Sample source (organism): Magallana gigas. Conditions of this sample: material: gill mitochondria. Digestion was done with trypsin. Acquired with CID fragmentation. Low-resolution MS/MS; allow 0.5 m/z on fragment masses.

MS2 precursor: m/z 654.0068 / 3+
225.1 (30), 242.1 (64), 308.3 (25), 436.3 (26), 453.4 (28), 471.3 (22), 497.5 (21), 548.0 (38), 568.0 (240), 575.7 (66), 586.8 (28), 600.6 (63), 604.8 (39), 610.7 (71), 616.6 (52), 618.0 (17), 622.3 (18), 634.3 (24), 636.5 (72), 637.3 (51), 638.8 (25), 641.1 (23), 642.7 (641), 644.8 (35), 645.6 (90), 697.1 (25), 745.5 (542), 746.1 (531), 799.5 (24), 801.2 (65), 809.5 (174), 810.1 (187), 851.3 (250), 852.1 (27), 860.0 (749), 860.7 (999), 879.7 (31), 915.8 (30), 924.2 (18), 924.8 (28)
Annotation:
745.5,y13++
809.5,y14++
860.0,y15++
568.0,b5
851.3,y15-NH3++ or y15-H2O++
Top candidate: IQTQPGWSSTLREGFPR (90%)
Mods: none; Error: +1.2 ppm; Explained intensity: 36%; Bond coverage: 4 of 16; Neutral mass: 1958.999 Da; Stretches of unproven order: I1-Q2, G6-R17